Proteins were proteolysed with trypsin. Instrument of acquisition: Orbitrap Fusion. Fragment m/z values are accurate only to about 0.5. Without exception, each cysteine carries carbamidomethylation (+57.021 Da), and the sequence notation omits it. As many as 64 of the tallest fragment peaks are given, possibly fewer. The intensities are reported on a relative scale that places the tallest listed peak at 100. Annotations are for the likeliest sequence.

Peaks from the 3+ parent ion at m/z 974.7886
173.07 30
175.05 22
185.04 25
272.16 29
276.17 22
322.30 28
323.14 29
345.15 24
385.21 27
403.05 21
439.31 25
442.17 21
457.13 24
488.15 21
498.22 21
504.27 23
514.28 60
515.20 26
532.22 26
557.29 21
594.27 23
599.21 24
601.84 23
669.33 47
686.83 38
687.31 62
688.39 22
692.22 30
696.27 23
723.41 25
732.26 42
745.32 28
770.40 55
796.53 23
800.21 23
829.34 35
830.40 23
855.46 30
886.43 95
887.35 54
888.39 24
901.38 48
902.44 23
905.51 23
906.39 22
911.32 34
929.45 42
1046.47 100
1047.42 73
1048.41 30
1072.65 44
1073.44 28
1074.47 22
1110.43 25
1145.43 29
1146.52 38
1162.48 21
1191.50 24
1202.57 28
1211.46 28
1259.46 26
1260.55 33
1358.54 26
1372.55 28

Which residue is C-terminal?
K = lysine.

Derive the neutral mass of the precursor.
That works out to 2921.344 Da: (m/z − 1.00728) × 3.

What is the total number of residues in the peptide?
Peptide length = 27 residues.

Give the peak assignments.
* 457.13 = y3 +YFK
* 514.28 = y4 +G
* 732.26 = y6 +AF
* 829.34 = y7 +P
* 886.43 = y8 +G
* 1046.47 = y9 +C
* 1145.43 = y10 +V
* 1259.46 = y11 +N
* 687.31 = b6
* 901.38 = b8 +TL
* 1202.57 = b11 +GDE
* 601.84 = b11²⁺
* 696.27 = b13²⁺ +TS
* 276.17 = y2-H2O
* 669.33 = b6-H2O
* 1372.55 = b13-H2O
* 686.83 = b13-H2O²⁺
* 173.07 = a2
* 439.31 = b4 or y3-H2O
* 515.20 = y4 isotope
* 688.39 = b6 isotope
* 830.40 = y7 isotope
* 887.35 = y8 isotope
* 902.44 = b8 isotope

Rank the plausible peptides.
ISTHTFTLGDETSMAANVCGPAFGYFK
Conf.: 0.99
Alternative assignments: -

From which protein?
(S)-8-amino-7-oxononanoate synthase BioU (bioU, Q111Q1), residues 286 to 312.

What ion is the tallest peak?
The peak at m/z 1046.47 is the ion y9, which here means the last 9 residues (CGPAFGYFK), charge 1+.

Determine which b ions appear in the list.
b6, b8, b11 and b13.